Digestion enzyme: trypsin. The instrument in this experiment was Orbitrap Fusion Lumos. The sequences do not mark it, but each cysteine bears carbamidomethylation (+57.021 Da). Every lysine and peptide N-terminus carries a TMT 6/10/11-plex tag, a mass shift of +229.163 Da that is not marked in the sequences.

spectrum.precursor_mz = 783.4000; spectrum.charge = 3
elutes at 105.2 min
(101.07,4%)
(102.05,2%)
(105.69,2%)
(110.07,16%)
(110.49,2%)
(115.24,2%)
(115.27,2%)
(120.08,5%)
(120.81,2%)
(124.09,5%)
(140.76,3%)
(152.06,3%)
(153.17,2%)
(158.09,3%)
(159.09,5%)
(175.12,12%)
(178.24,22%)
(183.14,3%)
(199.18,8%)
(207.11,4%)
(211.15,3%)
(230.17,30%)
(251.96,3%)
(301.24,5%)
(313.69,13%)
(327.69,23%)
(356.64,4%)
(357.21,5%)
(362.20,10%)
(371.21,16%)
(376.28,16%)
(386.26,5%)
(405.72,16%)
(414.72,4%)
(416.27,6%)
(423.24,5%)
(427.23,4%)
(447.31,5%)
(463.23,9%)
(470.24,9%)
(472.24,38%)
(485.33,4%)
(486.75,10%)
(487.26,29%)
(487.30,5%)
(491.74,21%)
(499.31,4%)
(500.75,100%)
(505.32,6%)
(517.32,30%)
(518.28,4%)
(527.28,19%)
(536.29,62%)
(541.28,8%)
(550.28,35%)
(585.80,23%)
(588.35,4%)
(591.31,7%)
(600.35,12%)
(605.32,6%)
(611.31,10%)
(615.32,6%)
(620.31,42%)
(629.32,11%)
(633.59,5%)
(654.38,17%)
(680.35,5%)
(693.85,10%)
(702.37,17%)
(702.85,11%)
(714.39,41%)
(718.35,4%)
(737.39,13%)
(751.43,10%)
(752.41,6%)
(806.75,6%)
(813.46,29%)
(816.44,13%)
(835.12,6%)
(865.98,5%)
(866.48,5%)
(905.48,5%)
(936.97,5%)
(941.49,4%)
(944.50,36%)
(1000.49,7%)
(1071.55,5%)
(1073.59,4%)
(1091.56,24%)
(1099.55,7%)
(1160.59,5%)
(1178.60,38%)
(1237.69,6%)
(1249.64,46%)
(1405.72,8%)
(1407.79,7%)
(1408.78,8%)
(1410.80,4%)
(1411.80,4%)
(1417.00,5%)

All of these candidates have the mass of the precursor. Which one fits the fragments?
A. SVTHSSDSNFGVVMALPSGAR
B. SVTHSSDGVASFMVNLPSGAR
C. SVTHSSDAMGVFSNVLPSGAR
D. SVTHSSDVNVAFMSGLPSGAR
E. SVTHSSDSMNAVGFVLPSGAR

B fits best. Matched b and y ion counts: 11 for A, 24 for B, 12 for C, 12 for D and 12 for E.

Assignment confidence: confident
Fragment annotation: 110.07 = immonium H, 120.08 = immonium F, 158.09 = y1-NH3, 175.12 = y1, 230.17 = cleaved tag, 327.69 = b4++, 362.20 = b5-H2O++, 371.21 = b5++, 405.72 = b6-H2O++, 414.72 = b6++, 416.27 = b2, 463.23 = b7-H2O++, 470.24 = y5-NH3, 472.24 = b7++, 487.26 = y5, 491.74 = b8-H2O++, 499.31 = b3-H2O, 500.75 = b8++, 517.32 = b3, 541.28 = b9-H2O++, 550.28 = b9++, 585.80 = b10++, 600.35 = y6, 620.31 = b11-H2O++, 629.32 = b11++, 654.38 = b4, 693.85 = b12-H2O++, 702.85 = b12++, 714.39 = y7, 813.46 = y8, 944.50 = y9, 1000.49 = b8, 1091.56 = y10, 1099.55 = b9, 1160.59 = y11-H2O, 1178.60 = y11, 1249.64 = y12, 1405.72 = y14